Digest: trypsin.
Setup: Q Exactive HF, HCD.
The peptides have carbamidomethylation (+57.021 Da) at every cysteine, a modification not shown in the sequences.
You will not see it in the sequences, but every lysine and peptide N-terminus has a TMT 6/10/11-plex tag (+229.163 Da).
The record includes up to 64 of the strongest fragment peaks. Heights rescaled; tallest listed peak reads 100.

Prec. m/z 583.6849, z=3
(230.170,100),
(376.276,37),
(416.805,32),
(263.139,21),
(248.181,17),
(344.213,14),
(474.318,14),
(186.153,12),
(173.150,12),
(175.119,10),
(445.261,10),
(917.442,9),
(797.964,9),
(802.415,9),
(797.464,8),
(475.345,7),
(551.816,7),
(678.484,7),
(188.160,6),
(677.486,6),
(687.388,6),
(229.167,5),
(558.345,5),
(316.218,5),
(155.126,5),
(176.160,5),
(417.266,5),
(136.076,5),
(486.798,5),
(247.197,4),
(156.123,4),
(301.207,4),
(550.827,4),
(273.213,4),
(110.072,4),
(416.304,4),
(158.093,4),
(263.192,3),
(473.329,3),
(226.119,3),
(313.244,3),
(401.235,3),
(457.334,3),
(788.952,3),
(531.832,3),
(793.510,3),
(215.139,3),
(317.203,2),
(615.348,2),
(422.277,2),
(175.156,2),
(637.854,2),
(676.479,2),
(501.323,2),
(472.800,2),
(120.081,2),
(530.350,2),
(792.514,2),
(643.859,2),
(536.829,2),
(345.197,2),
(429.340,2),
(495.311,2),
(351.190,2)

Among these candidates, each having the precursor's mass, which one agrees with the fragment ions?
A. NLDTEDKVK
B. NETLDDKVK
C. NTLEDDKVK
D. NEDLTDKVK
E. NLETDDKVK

Answer: C (NTLEDDKVK). In terms of matched b and y ions, the counts are 9 for A, 10 for B, 12 for C, 9 for D and 10 for E.

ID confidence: 99%
Ion assignments:
intact tag: 230.170
a_1+: 316.218
b_1+: 344.213
y_1+: 376.276
y_3++: 416.805
a_2+: 417.266
b_2+: 445.261
y_2-H2O+: 457.334
y_4++: 474.318
y_2+: 475.345
a_3+: 530.350
y_5++: 531.832
b_3+: 558.345
b_7++: 637.854
b_4+: 687.388
b_5+: 802.415
b_6+: 917.442